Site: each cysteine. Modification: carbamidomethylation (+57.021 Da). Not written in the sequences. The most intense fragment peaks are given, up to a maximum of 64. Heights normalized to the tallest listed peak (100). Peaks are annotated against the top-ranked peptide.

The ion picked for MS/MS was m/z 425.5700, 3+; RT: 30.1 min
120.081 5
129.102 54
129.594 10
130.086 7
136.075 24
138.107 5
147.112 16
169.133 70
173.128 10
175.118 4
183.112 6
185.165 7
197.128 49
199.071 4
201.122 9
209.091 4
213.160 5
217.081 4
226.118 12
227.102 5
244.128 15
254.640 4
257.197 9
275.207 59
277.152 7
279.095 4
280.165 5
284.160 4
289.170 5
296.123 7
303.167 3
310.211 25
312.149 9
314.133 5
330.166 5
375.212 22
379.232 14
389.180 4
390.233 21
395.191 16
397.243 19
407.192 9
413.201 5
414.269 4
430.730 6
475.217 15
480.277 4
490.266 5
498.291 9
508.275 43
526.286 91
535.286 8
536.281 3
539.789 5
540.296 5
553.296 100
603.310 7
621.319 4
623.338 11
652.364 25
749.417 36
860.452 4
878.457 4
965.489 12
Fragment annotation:
- y1-H2O, 129.102
- y2-NH3^2, 129.594
- y1-NH3, 130.086
- immonium Y, 136.075
- y2^2, 138.107
- y1, 147.112
- a2, 169.133
- internal-LS-CO, 173.128
- internal-LS-H2O, 183.112
- internal-VL-CO, 185.165
- b2, 197.128
- internal-SE-H2O, 199.071
- internal-LS, 201.122
- internal-EP-H2O, 209.091
- internal-VL, 213.160
- internal-SE, 217.081
- internal-EP, 227.102
- internal-DK, 244.128
- y2-H2O, 257.197
- y2, 275.207
- y4^2, 277.152
- internal-YD, 279.095
- internal-SEP-H2O, 296.123
- b3, 310.211
- internal-SEP, 314.133
- internal-LSE, 330.166
- y6^2, 375.212
- b4-H2O, 379.232
- y3, 390.233
- b4, 397.243
- internal-YDK, 407.192
- internal-SEPV, 413.201
- y7-H2O^2, 430.730
- internal-PVYD, 475.217
- a5, 498.291
- b5-H2O, 508.275
- b5, 526.286
- y4-H2O, 535.286
- y9^2, 539.789
- y9^2 M+1, 540.296
- y4, 553.296
- internal-PVYDK, 603.310
- b6, 623.338
- y5, 652.364
- y6, 749.417
- y7-H2O, 860.452
- y7, 878.457
- y8, 965.489
First choice: PVLSEPVYDKK [very high]
PTMs: none
Chemical formula: C59H95N13O18
Mass error: -2.8 ppm
Protein's organism: Homo sapiens
Precursor neutral mass: 1273.688 Da
Residues whose order the peaks leave open: P1-V2

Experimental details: This one is from Homo sapiens. These are HCD spectra.